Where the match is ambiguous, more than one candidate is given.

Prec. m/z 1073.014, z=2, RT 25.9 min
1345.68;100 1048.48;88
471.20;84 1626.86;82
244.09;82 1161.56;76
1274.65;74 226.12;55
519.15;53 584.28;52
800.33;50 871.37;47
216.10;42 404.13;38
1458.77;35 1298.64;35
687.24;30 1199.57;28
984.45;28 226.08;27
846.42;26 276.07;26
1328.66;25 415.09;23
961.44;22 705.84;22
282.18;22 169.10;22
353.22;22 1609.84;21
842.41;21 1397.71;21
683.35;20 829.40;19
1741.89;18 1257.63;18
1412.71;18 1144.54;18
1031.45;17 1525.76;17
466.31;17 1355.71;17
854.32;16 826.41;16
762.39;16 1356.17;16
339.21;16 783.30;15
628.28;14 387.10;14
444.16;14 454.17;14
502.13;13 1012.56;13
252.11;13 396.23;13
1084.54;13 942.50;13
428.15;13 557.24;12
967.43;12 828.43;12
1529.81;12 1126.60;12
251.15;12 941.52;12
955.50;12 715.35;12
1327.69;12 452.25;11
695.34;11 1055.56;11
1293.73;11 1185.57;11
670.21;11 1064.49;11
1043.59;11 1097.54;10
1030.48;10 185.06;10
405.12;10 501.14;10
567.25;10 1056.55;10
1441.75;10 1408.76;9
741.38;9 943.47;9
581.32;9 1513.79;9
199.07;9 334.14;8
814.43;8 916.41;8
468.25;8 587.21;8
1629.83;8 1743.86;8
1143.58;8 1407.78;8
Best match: NEC[Carbamidomethyl]DPALALLSDYVLHNSN - strong
Formula: C91H141N25O33S
Calculated mass: 2143.9844 Da
Share of listed intensity explained: 67%
Source protein: 26S proteasome non-ATPase regulatory subunit 2 (PSMD2, Q13200)
Cleavage: one end was not made by the enzyme
Explained peaks:
int. PA	169.10
a2	216.10
b2-18	226.08
b2	244.09
int. LH	251.15
int. HN	252.11
int. C[Carbamidomethyl]D	276.07
int. PAL	282.18
y3	334.14
int. PALA	353.22
b3-17	387.10
b3	404.13
int. C[Carbamidomethyl]DPA	444.16
y4-17	454.17
int. PALAL	466.31
y4	471.20
b4-18	501.14
b4-17	502.13
b4	519.15
y5-17	567.25
y5	584.28
b6-17	670.21
y6	683.35
b6	687.24
b7-17	783.30
b7	800.33
y7-17	829.40
y7	846.42
b8	871.37
y8	961.44
b9-17	967.43
b9	984.45
y9-17	1031.45
y9	1048.48
prec-17(2+)	1064.49
b10	1097.54
y10-17	1144.54
y10	1161.56
y11-17	1257.63
y11	1274.65
y12-17	1328.66
y12	1345.68
y13-17	1441.75
y13	1458.77
y14	1529.81
y15-17	1609.84
y15	1626.86
y16	1741.89

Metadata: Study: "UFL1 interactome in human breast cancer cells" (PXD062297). The sample comes from Homo sapiens. The study seeks binding partners of UFL1 in breast cancer cells. Flag-tagged UFL1 was pulled down from MG132-treated MDA-MB-231 cells and co-precipitated proteins identified by mass spectrometry. Conditions of this sample: strain: MDA-MB-231; material: cells; genotype: stable expression of Flag-UFL1; treatment: MG132; anti-Flag pull-down of Flag-UFL1; time: 6 h MG132; extract: anti-Flag immunoprecipitate, in-gel tryptic digest. Protease used: trypsin. MS2 spectra: HCD, acquired on Q Exactive.